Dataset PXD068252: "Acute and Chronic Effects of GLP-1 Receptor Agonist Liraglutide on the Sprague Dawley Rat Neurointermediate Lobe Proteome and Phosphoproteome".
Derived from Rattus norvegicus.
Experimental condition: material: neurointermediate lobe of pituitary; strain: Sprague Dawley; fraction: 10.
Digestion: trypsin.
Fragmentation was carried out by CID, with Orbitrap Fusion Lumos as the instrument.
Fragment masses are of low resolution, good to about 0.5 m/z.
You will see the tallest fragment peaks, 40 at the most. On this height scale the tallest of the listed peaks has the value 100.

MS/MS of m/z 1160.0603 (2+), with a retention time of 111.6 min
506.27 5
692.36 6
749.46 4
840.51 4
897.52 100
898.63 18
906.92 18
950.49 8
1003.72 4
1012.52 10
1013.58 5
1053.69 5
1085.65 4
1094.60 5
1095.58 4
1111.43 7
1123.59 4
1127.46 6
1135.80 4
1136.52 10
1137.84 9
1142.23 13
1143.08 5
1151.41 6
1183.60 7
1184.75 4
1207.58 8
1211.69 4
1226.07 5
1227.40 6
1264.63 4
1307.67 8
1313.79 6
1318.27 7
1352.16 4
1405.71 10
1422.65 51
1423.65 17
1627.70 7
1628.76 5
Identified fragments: 840.51 y6, 897.52 y7, 1012.52 y8, 1183.60 y10, 1627.70 y14, 506.27 b2, 692.36 b3, 749.46 b4, 950.49 b6, 1136.52 b7, 1307.67 b9, 1422.65 b10, 1405.71 b10-NH3, 898.63 y7 13C, 1013.58 y8 13C, 1184.75 y10 13C, 1423.65 b10 13C, 1628.76 y14 13C
Peptide: [TMTpro]-NSWGSNWGNN[Deamidated]GYFLIER (prob. 99%)
Modifications: a TMTpro tag on the N-terminus and deamidation on N10
Chemical formula: C99[13C]7H148N26[15N]2O31
Monoisotopic mass: 2318.1041 Da
Cleavages seen: 8 of 16
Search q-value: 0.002
Source protein: Pro-cathepsin H (Ctsh, P00786)
Location: 299-315
Species: Rattus norvegicus
Order not shown by the fragments: N1-S2, S5-N6, G8-N9, Y12-R17